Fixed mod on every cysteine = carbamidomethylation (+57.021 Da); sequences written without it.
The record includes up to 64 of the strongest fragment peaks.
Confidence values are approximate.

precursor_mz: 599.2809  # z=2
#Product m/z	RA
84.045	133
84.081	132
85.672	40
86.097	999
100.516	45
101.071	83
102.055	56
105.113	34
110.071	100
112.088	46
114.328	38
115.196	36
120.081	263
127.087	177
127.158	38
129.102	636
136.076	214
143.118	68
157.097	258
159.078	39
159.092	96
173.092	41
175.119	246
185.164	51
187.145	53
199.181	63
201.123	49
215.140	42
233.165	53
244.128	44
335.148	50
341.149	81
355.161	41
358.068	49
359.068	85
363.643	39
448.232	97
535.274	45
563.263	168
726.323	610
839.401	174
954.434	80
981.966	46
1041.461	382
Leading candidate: GVSDLYDLCR, 0.99
Mods: only the fixed ones
Calculated mass: 1196.5496 Da
Mass error: -1.9 ppm
Share of listed intensity explained: 67%
Backbone bonds with an ion: 8 of 9
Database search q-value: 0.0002
Precursor neutral mass: 1196.547 Da
Labelled peaks:
ion	m/z
immonium L/I	86.097
immonium R-NH3	112.088
a_2	129.102
immonium Y	136.076
b_2	157.097
y_1	175.119
b_3	244.128
y_2	335.148
b_4-H2O	341.149
y_3	448.232
y_4	563.263
y_5	726.323
y_6	839.401
y_7	954.434
y_8	1041.461

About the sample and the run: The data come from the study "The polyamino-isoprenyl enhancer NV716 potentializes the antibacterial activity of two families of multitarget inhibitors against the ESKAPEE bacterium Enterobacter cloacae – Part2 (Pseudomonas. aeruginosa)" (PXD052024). Sample origin: Pseudomonas aeruginosa BWHPSA046. Conditions of this sample: strain: PAO1; material: total cell lysate; extract: streptavidin enrichment of desthiobiotin-clicked proteins. The digesting enzyme was trypsin. Acquisition instrument: Q Exactive Plus. Fragments with a clear isotope pattern were recalculated as singly charged ions.